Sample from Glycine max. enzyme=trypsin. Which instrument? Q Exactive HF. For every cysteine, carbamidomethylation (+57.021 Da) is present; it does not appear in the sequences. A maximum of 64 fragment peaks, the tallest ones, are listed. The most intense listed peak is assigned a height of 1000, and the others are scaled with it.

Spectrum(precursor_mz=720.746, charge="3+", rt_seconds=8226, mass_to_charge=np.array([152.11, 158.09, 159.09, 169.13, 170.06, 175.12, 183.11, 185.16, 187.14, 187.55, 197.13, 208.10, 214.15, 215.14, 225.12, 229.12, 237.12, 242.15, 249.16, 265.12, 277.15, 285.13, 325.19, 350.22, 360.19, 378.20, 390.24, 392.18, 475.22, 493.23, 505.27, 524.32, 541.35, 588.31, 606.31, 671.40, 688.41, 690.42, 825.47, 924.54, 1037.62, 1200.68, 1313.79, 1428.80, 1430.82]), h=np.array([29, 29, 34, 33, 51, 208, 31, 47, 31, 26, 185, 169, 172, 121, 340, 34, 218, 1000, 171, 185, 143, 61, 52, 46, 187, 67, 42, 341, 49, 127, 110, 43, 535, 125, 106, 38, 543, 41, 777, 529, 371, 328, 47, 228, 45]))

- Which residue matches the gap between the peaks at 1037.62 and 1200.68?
  Spacing 163.06 -> tyrosine (Y), residue mass 163.06.

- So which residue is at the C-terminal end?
  R, arginine.

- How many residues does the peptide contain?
  A total of 18 residues.

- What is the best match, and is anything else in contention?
  LQLTYLDLYLVHFPVAVR, secure, 99%

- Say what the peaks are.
  242.15 is b2 | 825.47 is y7 | 688.41 is y6 | 541.35 is y5 | 924.54 is y8 | 1037.62 is y9 | 392.18 is internal-YLD | 225.12 is b2-NH3 | 1200.68 is y10 | 1428.80 is y12 | 237.12 is internal-TY-CO | 175.12 is y1 | 360.19 is internal-LTY-H2O | 197.13 is internal-PV | 265.12 is internal-TY | 214.15 is a2 | 249.16 is internal-YL-CO | 277.15 is internal-YL | 493.23 is internal-TYLD | 215.14 is internal-LT | 505.27 is internal-YLDL | 378.20 is internal-LTY | 285.13 is internal-HF | 350.22 is internal-LVH | 524.32 is y5-NH3 | 390.24 is internal-LYL | 229.12 is internal-LD | 169.13 is internal-PV-CO | 187.14 is internal-LT-CO | 158.09 is y1-NH3

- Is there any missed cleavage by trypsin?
  Zero.

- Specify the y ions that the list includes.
  y1, y5, y6, y7, y8, y9, y10 and y12.

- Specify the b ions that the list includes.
  b2.

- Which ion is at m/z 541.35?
  The peak at m/z 541.35 is assigned to y5, which represents the last 5 residues (PVAVR), charge 1+.